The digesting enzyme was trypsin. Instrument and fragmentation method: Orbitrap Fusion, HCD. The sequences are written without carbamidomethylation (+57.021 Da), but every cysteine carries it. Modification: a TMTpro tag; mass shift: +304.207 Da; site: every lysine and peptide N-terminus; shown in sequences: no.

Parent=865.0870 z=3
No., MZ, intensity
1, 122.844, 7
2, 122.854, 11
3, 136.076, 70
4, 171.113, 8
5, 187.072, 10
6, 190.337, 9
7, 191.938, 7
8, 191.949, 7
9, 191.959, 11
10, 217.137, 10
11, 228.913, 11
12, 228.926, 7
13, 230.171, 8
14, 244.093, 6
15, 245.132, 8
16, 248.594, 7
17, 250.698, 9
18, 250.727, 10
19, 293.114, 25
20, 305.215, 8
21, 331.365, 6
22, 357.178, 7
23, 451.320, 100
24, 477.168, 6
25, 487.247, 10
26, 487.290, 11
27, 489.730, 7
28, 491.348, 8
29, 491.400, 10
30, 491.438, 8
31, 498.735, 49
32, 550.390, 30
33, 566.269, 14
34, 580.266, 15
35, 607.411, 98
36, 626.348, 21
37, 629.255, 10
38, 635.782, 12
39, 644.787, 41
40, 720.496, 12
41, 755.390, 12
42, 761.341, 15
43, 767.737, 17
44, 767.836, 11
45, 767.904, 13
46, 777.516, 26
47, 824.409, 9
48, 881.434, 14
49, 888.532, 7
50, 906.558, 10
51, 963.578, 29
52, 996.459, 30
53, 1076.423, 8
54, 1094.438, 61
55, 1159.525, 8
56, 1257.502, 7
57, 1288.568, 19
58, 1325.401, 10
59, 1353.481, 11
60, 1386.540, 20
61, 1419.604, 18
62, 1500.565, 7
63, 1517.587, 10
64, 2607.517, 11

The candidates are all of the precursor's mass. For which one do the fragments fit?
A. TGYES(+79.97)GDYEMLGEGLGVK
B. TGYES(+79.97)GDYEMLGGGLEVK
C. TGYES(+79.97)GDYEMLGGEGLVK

Final answer: A, TGYES(+79.97)GDYEMLGEGLGVK.

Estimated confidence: very strong
Marked peaks: 136.076: immonium Y, 171.113: int(LG), 187.072: int(GE), 217.137: int(ML-CO), 244.093: int(GEG), 245.132: int(ML), 293.114: int(YE), 305.215: tag ion, 357.178: int(LGEG), 451.320: y1, 550.390: y2, 607.411: y3, 626.348: b3, 720.496: y4, 755.390: b4, 777.516: y5, 824.409: b5-H3PO4, 881.434: b6-H3PO4, 906.558: y6, 963.578: y7, 996.459: b7-H3PO4, 1076.423: b7-H2O, 1094.438: b7, 1159.525: b8-H3PO4, 1257.502: b8, 1288.568: b9-H3PO4, 1386.540: b9, 1419.604: b10-H3PO4, 1517.587: b10